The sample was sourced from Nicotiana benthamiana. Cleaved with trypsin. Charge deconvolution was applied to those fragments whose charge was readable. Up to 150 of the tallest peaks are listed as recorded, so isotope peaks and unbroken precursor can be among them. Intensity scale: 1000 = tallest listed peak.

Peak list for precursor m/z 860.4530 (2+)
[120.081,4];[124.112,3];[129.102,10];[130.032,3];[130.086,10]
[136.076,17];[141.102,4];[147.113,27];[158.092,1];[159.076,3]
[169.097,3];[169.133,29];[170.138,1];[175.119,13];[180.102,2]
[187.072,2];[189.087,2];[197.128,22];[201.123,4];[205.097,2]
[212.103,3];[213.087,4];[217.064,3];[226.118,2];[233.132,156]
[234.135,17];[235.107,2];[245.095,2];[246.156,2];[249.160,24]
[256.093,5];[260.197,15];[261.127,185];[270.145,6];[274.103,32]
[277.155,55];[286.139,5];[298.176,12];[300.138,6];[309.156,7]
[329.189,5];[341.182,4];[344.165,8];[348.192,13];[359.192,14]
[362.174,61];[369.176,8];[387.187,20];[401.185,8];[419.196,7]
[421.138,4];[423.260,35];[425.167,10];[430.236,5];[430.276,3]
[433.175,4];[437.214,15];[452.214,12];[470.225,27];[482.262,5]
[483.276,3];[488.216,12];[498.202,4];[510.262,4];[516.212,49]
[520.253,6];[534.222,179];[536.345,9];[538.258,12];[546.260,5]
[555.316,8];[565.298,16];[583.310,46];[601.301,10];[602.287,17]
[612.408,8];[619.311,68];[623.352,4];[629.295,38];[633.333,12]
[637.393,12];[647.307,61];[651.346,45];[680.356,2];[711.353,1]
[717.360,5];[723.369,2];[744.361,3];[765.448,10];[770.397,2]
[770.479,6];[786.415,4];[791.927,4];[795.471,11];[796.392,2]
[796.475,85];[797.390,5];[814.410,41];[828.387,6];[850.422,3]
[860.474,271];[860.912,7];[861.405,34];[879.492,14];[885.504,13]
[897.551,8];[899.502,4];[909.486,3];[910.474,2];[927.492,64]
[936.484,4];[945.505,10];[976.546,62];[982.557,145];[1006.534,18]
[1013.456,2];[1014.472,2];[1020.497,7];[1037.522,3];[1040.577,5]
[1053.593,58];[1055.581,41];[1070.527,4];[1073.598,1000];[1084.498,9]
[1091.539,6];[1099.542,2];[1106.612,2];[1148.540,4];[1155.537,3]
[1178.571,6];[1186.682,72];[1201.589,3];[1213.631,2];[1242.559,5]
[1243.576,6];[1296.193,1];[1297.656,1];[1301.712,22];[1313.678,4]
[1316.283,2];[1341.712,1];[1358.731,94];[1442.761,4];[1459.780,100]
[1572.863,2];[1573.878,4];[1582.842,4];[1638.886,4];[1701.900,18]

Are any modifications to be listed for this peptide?
Yes, the peptide has oxidation on M1.

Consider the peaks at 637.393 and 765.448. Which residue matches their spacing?
The gap comes to 128.055. The residue that fits is glutamine (Q), residue mass 128.059.

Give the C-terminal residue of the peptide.
Lysine (K)

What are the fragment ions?
y(1)-H2O = 129.102 | y(1)-NH3 = 130.086 | imm. Y = 136.076 | y(1) = 147.113 | internal TG = 159.076 | b(2)-CH4SO = 197.128 | internal PN = 212.103 | a(2) = 233.132 | a(2) 13C = 234.135 | internal IY-CO = 249.160 | internal TGD-H2O = 256.093 | y(2) = 260.197 | b(2) = 261.127 | internal TGD = 274.103 | internal IY = 277.155 | internal GDI = 286.139 | b(3)-CH4SO = 298.176 | internal PPN = 309.156 | b(3)-H2O = 344.165 | b(3) = 362.174 | internal LTGD = 387.187 | b(4)-H2O = 401.185 | b(4) = 419.196 | y(3) = 423.260 | internal PPNQ = 437.214 | b(5)-CH4SO = 470.225 | b(5)-H2O = 516.212 | b(5) = 534.222 | y(4) = 536.345 | internal PPNQT = 538.258 | b(6)-CH4SO = 583.310 | a(6) = 619.311 | b(6)-H2O = 629.295 | y(5) = 637.393 | b(6) = 647.307 | internal PPNQTI = 651.346 | b(7)-CH4SO = 680.356 | internal PNQTIY = 717.360 | b(7) = 744.361 | y(6) = 765.448 | y(7) = 879.492 | y(8) = 976.546 | y(9)-H2O = 1055.581 | y(9) = 1073.598 | y(10) = 1186.682 | b(12) = 1297.656 | y(11) = 1301.712 | y(12)-NH3 = 1341.712 | y(12) = 1358.731 | y(13)-NH3 = 1442.761 | y(13) = 1459.780 | y(14) = 1572.863

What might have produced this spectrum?
* M(+15.99)LTGDIPPNQTIYIK (0.99)

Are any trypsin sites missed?
No site was missed.

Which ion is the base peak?
Assignment for m/z 1073.598: y(9), i.e. the last 9 residues (PPNQTIYIK), charge 1+.

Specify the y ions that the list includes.
y1, y2, y3, y4, y5, y6, y7, y8, y9, y10, y11, y12, y13 and y14.